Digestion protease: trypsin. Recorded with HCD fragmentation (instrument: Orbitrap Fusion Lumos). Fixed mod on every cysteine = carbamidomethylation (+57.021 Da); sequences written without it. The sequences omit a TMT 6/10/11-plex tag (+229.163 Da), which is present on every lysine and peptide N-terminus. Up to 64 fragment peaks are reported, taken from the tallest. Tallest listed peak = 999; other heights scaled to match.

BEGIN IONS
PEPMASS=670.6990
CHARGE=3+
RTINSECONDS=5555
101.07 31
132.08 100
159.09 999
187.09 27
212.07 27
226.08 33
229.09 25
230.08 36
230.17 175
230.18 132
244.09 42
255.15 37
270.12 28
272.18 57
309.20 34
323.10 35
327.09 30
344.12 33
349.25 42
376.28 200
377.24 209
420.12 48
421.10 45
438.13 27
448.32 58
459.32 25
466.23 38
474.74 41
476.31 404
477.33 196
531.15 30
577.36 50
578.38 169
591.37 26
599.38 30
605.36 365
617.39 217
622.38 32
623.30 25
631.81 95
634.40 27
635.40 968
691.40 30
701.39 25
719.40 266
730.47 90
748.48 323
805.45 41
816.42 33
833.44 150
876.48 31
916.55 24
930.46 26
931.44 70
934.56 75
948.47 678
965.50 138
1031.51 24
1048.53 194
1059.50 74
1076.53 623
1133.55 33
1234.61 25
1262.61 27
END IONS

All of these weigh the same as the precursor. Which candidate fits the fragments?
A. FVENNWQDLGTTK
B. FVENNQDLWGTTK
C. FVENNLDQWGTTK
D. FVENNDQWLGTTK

Result: D, FVENNDQWLGTTK. A count of matched b and y ions gives 11 for A, 11 for B, 9 for C and 14 for D.

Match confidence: 99%
Marked peaks: 101.07 -> imm Q; 159.09 -> imm W; 226.08 -> internal EN-H2O; 229.09 -> internal NN; 230.08 -> internal ND; 230.17 -> intact tag; 244.09 -> internal EN; 309.20 -> y4-H2O++; 344.12 -> internal NND; 349.25 -> a1+; 376.28 -> y1+; 377.24 -> b1+; 448.32 -> a2+; 459.32 -> y2-H2O+; 476.31 -> b2+; 477.33 -> y2+; 577.36 -> a3+; 578.38 -> y3+; 605.36 -> b3+; 617.39 -> y4-H2O+; 635.40 -> y4+; 691.40 -> a4+; 701.39 -> b4-H2O+; 719.40 -> b4+; 730.47 -> y5-H2O+; 748.48 -> y5+; 805.45 -> a5+; 816.42 -> b5-NH3+; 833.44 -> b5+; 916.55 -> y6-H2O+; 930.46 -> b6-H2O+; 931.44 -> b6-NH3+; 934.56 -> y6+; 948.47 -> b6+; 1048.53 -> a7+; 1059.50 -> b7-NH3+; 1076.53 -> b7+; 1234.61 -> a8+; 1262.61 -> b8+